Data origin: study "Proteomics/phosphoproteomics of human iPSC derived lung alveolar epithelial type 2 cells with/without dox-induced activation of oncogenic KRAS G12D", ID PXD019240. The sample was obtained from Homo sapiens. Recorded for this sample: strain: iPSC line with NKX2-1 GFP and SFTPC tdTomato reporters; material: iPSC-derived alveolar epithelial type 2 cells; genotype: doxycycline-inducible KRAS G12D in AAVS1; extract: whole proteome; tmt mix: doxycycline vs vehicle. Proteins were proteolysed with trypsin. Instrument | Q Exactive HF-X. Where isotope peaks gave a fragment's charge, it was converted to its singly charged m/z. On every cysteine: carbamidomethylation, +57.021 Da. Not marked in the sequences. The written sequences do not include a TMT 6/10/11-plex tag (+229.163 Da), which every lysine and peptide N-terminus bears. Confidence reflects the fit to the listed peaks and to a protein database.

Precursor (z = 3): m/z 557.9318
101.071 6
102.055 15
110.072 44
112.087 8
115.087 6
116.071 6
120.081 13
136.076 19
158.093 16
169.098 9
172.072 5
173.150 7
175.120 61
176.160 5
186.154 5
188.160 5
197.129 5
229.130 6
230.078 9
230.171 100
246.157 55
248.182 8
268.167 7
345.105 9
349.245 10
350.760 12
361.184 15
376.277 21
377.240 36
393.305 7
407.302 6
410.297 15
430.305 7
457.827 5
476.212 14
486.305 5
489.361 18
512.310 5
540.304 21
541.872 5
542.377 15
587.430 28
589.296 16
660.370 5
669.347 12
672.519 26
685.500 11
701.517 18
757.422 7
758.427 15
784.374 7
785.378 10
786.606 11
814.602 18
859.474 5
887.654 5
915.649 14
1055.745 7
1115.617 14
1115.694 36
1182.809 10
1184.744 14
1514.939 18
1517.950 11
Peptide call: FYEDNGQLDDAR, firm
Formula: C69[13C]4H107N18[15N]O26 | Calculated mass: 1670.7739 Da | Share of listed intensity explained: 45% | Bond coverage: 9 of 11 | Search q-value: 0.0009 | Observed mass: 1670.774 Da | Order taken from the database: N5-Q7
Fragment annotation: 101.071 = Q immonium | 102.055 = E immonium | 112.087 = R-NH3 immonium | 120.081 = F immonium | 136.076 = Y immonium | 158.093 = y1-NH3 | 175.120 = y1 | 229.130 = y2-NH3 | 230.171 = intact tag | 246.157 = y2 | 349.245 = a1 | 361.184 = y3 | 377.240 = b1 | 476.212 = y4 | 512.310 = a2 | 540.304 = b2 | 589.296 = y5 | 669.347 = b3 | 784.374 = b4